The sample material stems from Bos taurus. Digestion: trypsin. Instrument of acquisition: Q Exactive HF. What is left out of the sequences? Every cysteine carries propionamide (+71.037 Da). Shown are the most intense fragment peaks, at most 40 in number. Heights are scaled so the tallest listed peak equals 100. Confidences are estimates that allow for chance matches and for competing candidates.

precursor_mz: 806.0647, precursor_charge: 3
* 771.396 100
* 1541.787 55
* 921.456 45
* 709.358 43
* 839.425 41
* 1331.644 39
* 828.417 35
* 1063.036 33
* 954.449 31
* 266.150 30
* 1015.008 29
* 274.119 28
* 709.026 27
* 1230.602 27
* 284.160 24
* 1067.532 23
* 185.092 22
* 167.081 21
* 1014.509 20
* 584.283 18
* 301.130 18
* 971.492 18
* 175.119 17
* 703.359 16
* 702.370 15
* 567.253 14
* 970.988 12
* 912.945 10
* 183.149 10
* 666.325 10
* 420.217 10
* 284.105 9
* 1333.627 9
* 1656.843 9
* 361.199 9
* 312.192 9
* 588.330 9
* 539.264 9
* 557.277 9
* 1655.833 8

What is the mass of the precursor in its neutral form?
Neutral mass = 3 × (m/z − 1.00728) = 2415.172 Da.

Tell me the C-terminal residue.
Residue: arginine (R).

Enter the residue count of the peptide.
20 residues.

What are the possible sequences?
GSFPSVWNPITYLDHNNLWR (0.99)

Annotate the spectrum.
175.119 → y1
361.199 → y2
588.330 → y4
702.370 → y5
839.425 → y6
420.217 → y6^2
954.449 → y7
1067.532 → y8
1230.602 → y9
1331.644 → y10
666.325 → y10^2
1541.787 → y12
771.396 → y12^2
1655.833 → y13
828.417 → y13^2
921.456 → y14^2
970.988 → y15^2
1014.509 → y16^2
1063.036 → y17^2
709.026 → y17^3
912.945 → y14-17^2
274.119 → b3-18
557.277 → b6-18
167.081 → internal-PS-18
185.092 → internal-PS
266.150 → internal-PSV-18
284.160 → internal-PSV
301.130 → internal-WN
312.192 → internal-PIT
584.283 → internal-PSVWN
709.358 → y17^3 13C
971.492 → y15^2 13C
1015.008 → y16^2 13C
1656.843 → y13 13C